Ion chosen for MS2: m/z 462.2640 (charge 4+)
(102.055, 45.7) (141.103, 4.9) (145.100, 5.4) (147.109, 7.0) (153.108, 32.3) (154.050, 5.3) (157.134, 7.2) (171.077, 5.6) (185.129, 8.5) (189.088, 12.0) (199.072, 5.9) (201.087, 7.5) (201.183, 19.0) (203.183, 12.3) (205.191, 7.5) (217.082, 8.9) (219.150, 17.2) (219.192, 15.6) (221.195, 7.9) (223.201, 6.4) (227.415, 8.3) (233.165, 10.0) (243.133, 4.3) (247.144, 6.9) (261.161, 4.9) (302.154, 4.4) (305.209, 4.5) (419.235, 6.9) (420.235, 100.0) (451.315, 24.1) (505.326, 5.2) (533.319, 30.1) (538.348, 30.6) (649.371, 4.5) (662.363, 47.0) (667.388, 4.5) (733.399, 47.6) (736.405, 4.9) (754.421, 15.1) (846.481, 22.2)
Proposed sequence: (itraq8)-DIEALFVSESK(itraq8) (0.99)
Mass error: -4.1 ppm | Residues whose order the peaks leave open: F6-V7
What each peak is: 451.315 y1, 538.348 y2, 667.388 y3, 754.421 y4, 420.235 b1, 533.319 b2, 662.363 b3, 733.399 b4, 846.481 b5, 261.161 y2-NH3 2+, 649.371 y3-H2O, 736.405 y4-H2O, 505.326 a2, 157.134 internal-AL-CO, 185.129 internal-AL, 189.088 internal-SE-CO, 201.087 internal-EA, 217.082 internal-SE, 219.150 internal-FV-CO, 243.133 internal-IE, 247.144 internal-FV, 102.055 immonium E, 305.209 tag ion

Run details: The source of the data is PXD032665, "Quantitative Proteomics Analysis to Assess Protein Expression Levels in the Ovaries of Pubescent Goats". Organism: Capra hircus. Protein cleavage by trypsin. MS/MS acquired on Q Exactive HF.